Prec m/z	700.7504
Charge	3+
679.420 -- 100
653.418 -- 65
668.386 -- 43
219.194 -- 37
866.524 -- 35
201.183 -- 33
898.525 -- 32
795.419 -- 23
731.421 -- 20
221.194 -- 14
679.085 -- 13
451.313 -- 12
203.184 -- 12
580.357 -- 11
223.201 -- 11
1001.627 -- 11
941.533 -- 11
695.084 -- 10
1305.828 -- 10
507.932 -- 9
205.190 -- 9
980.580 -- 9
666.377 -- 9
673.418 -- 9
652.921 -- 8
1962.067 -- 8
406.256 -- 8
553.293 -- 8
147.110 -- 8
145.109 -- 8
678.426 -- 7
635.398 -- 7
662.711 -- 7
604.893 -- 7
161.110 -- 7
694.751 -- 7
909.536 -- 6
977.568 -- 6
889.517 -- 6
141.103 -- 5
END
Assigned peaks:
y1: 451.313
y2: 580.357
y3: 679.420
y5++: 604.893
y6: 1305.828
y6++: 653.418
b1: 406.256
b2: 553.293
b3: 666.377
b4: 795.419
b4-CH4SO: 731.421
precursor-H2O+++: 694.751
precursor-H2O+++ isotope: 695.084
Candidate: [iTRAQ8plex]-TM[Oxidation]IEPPK[iTRAQ8plex]VEK[iTRAQ8plex], almost certain, 99%
Mass error: -6.4 ppm | Intensity explained: 44% | Cleavages seen: 8 of 9

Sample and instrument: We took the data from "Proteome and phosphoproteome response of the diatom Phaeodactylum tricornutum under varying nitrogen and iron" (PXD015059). Sample: Phaeodactylum tricornutum. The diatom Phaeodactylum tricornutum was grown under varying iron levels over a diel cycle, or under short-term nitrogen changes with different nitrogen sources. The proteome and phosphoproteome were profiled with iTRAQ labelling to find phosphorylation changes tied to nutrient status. Sample details: material: cells; fraction: fraction 2. Instrument | LTQ Orbitrap Velos.